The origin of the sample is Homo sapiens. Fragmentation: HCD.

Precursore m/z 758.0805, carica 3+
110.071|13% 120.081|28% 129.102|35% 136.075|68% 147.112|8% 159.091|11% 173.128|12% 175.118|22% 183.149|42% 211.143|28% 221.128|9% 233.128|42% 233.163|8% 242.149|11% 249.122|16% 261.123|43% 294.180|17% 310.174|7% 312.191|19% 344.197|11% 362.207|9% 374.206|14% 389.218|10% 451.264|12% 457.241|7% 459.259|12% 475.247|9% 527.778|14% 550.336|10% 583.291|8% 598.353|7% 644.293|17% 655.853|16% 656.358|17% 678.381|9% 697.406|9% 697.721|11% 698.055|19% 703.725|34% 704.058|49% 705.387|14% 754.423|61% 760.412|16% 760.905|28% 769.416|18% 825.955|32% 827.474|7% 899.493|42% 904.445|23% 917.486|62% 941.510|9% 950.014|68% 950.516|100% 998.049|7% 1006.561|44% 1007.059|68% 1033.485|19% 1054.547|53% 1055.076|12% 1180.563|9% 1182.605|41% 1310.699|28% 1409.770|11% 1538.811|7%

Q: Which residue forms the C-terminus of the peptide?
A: R (arginine).

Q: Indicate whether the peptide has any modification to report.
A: Nope.

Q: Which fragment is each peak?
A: 175.118 y1, 451.264 y3, 550.336 y4, 697.406 y5, 754.423 y6, 917.486 y7, 1054.547 y8, 527.778 y8(2+), 1182.605 y9, 1310.699 y10, 655.853 y10(2+), 1409.770 y11, 705.387 y11(2+), 769.416 y12(2+), 825.955 y13(2+), 899.493 y14(2+), 950.014 y15(2+), 1006.561 y16(2+), 1055.076 y17(2+), 703.725 y17(3+), 261.123 b2, 374.206 b3, 678.381 b11(2+), 583.291 y9-NH3(2+), 760.905 y12-NH3(2+), 941.510 y15-NH3(2+), 998.049 y16-NH3(2+), 457.241 b4-H2O, 233.128 a2, 183.149 PL-CO internal, 211.143 PL internal, 221.128 TF-CO internal, 242.149 IQ internal, 249.122 TF internal, 294.180 PLT-H2O internal, 312.191 PLT internal, 344.197 LTF-H2O internal, 362.207 LTF internal, 389.218 FIQ internal, 459.259 PLTF internal, 110.071 Imm-H, 120.081 Imm-F, 136.075 Imm-Y, 656.358 y10(2+) iso1, 704.058 y17(3+) iso1, 950.516 y15(2+) iso1, 1007.059 y16(2+) iso1

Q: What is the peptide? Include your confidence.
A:
  YPLTFIQVKQHYGFVLYR - 99%